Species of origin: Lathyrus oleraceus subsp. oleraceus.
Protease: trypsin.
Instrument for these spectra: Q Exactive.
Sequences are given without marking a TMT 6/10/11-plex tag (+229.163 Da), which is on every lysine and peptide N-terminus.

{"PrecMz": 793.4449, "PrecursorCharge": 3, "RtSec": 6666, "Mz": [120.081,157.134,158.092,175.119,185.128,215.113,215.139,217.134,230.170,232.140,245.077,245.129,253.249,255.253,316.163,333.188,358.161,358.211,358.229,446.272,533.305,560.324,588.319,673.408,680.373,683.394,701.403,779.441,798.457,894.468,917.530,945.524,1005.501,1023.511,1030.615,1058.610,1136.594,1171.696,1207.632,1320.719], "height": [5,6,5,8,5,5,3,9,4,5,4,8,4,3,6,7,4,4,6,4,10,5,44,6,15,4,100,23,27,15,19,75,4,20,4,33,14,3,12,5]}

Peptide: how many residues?
A total of 19 residues.

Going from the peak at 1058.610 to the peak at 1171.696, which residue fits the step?
Spacing 113.086 -> leucine or isoleucine (L/I), residue mass 113.084.

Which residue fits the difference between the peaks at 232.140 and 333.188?
Peak-to-peak difference 101.048; matches threonine (T), residue mass 101.048.

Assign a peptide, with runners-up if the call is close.
QTELPFLLAIEDVFSITGR - 99%

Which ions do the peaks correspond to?
175.119 -> y1, 232.140 -> y2, 333.188 -> y3, 446.272 -> y4, 533.305 -> y5, 680.373 -> y6, 779.441 -> y7, 894.468 -> y8, 1023.511 -> y9, 1136.594 -> y10, 1207.632 -> y11, 1320.719 -> y12, 358.229 -> b1, 588.319 -> b3, 701.403 -> b4, 798.457 -> b5, 945.524 -> b6, 1058.610 -> b7, 1171.696 -> b8, 158.092 -> y1-17, 215.113 -> y2-17, 316.163 -> y3-17, 1005.501 -> y9-18, 683.394 -> b4-18, 560.324 -> a3, 673.408 -> a4, 917.530 -> a6, 1030.615 -> a7, 157.134 -> internal LA-28, 185.128 -> internal LA, 215.139 -> internal IT, 217.134 -> internal PF-28, 245.077 -> internal ED, 245.129 -> internal PF, 358.161 -> internal IED, 358.211 -> internal LPF, 120.081 -> immonium F, 230.170 -> tag ion

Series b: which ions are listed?
b1, b3, b4, b5, b6, b7 and b8.

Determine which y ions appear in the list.
y1, y2, y3, y4, y5, y6, y7, y8, y9, y10, y11 and y12.

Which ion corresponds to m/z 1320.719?
The peak at m/z 1320.719 is y12: the last 12 residues (LAIEDVFSITGR), charge 1+.